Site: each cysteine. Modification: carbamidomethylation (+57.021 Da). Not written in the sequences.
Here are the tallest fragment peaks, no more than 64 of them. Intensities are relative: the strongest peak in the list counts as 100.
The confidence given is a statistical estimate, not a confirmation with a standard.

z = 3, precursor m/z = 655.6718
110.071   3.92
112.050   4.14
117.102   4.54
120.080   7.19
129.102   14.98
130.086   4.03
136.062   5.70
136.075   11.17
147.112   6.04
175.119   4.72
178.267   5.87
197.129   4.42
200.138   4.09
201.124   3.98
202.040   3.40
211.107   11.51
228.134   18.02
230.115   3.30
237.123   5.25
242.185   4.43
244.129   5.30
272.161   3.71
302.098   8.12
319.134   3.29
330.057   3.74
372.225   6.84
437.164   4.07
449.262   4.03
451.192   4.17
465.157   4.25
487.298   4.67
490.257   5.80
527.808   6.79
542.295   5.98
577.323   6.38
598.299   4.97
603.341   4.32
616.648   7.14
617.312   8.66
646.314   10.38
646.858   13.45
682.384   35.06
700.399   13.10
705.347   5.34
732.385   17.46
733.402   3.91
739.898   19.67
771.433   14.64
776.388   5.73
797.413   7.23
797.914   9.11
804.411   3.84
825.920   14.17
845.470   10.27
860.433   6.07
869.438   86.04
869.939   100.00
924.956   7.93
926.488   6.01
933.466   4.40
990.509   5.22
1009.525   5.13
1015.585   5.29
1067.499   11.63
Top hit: VQSGN(+0.98)DAPIRPGNCLPLR
Estimated confidence: secure, 99%
Precursor mass error: +1.9 ppm
Matched intensity: 52%
Backbone bonds with an ion: 8 of 17
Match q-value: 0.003
Neutral mass: 1963.994 Da
Residues the ladder does not order: A7-R10, P11-L17
Peak identities: y16++ isotope = 869.939, y16++ = 869.438, y12++ = 682.384, y13++ = 739.898, b2 = 228.134, y15++ = 825.920, b2-NH3 = 211.107, y14++ isotope = 797.914, internal-N(+0.98)DA = 302.098, y17-NH3++ = 924.956, y14++ = 797.413, y16-H2O++ = 860.433, y8 = 926.488, y1 = 175.119, y17++ = 933.466, a2 = 200.138

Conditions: Protein digestion was performed with trypsin. Setup: LTQ Orbitrap, HCD.